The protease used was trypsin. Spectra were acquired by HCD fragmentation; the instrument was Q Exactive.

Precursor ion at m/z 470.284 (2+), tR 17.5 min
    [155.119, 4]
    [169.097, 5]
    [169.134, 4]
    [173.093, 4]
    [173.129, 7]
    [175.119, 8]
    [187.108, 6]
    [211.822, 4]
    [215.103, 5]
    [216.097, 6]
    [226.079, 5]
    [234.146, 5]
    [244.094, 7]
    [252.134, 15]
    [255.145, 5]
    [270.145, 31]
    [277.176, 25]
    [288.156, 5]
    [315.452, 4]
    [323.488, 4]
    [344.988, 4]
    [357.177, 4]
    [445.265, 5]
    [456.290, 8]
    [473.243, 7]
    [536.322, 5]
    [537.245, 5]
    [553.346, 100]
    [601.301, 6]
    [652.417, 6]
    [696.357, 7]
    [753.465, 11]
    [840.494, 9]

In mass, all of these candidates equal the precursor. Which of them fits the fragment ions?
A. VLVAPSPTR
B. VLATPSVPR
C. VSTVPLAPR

C
Match counts for b and y ions: 2 for A, 2 for B and 9 for C.

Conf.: almost certain
Ion assignments: [(169.097, "b2-H2O"), (175.119, "y1"), (187.108, "b2"), (255.145, "y2-NH3"), (270.145, "b3-H2O"), (277.176, "y5++"), (288.156, "b3"), (456.290, "y4"), (536.322, "y5-NH3"), (553.346, "y5"), (652.417, "y6"), (753.465, "y7"), (840.494, "y8")]